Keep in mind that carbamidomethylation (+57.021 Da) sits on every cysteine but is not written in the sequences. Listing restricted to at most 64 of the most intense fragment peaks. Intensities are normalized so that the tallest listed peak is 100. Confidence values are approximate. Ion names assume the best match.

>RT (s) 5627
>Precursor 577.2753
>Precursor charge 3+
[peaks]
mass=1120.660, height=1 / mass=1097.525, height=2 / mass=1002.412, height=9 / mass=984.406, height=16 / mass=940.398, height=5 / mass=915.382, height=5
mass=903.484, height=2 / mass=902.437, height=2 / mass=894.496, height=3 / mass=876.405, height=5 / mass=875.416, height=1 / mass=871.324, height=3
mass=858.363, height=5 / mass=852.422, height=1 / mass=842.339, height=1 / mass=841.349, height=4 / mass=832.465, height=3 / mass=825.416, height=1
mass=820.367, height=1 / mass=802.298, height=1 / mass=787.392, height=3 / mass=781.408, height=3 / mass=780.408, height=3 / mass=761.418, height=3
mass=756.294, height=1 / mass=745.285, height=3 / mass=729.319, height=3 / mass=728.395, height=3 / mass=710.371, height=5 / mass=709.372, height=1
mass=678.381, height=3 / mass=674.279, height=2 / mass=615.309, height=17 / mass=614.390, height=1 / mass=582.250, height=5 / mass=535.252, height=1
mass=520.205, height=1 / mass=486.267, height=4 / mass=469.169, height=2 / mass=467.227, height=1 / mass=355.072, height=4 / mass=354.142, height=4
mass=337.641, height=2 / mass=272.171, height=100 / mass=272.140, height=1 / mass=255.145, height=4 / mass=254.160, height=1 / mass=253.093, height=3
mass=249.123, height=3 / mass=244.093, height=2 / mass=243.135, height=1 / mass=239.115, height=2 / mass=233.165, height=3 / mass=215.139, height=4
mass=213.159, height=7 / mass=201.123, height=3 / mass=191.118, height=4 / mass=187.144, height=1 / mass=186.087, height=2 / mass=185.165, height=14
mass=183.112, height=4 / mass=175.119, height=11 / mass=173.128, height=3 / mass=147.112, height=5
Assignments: 175.119 y1, 201.123 a2, 215.139 int IE-CO, 239.115 int TH, 243.135 int IE, 253.093 int HD, 254.160 y2-H2O, 255.145 y2-NH3, 272.171 y2, 354.142 int DTH, 467.227 b4, 469.169 int DTHD, 486.267 y4, 582.250 b5, 615.309 y5, 728.395 y6, 729.319 b6, 858.363 b7, 915.382 b8, 984.406 b9-H2O, 1002.412 b9
Best match: IDTHDFEGSIEVDPR, 0.99
PTMs: none | Theoretical neutral mass: 1728.7955 Da | Precursor error: +5.0 ppm | Explained intensity: 62% | Bonds covered: 10 of 14 | Source protein: Coproporphyrinogen-III oxidase (hemN, Q6MHT5) | Location: 135-149 | Taxon: Bdellovibrio bacteriovorus | Measured neutral mass: 1728.804 Da

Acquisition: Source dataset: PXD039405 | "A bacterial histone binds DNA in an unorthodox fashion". Recorded for this sample: organism: Bdellovibrio bacteriovorus; material: cells; extract: whole cell extract; method: Q Exactive, HCD, 120 min gradient. Protease used: trypsin. The method of fragmentation was HCD.